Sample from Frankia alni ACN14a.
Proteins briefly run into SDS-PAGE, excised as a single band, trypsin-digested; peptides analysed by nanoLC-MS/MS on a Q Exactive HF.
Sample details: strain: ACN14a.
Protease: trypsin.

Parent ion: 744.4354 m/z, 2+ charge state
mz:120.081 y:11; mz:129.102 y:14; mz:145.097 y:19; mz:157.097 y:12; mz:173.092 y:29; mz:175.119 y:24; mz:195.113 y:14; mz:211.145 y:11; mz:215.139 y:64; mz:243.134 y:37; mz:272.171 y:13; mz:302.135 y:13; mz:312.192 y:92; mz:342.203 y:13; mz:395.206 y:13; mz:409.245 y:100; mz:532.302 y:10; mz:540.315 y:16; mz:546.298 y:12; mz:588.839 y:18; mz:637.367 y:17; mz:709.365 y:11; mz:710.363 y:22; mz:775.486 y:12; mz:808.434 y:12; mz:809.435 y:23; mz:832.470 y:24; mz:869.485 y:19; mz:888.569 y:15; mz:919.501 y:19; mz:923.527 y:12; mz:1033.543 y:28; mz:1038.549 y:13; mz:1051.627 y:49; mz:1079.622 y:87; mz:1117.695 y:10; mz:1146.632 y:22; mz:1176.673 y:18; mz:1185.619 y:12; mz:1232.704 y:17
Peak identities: {"409.25": "y4", "312.19": "y3", "1079.62": "b10", "215.14": "y2", "1051.63": "a10", "869.49": "b8", "1176.67": "b11", "588.84": "b11²⁺", "1232.70": "y11", "637.37": "b12²⁺", "540.32": "b10²⁺", "888.57": "y8", "195.11": "internal PP", "129.10": "a2", "775.49": "y7", "157.10": "b2", "211.15": "internal PL"}
Match: VGVDTQLRPLPPPV (0.99)
Mods: none
Calculated mass: 1486.8508 Da
Precursor error: +3.7 ppm
Intensity explained: 59%
Backbone bonds with an ion: 8 of 13
From protein: ABC transporter substrate-binding protein (FRAAL1144, Q0RRL1)
Residues: 395-408
Organism: Frankia alni
Residues the ladder does not order: V1-G2, D4-Q6, P9-L10, P13-V14
Likely interfering peptide: TAEFDIVYGGGISR (2+), giving b2 173.09, y1 175.12, b3 302.14, y6 546.30, y7 709.37, y8 808.43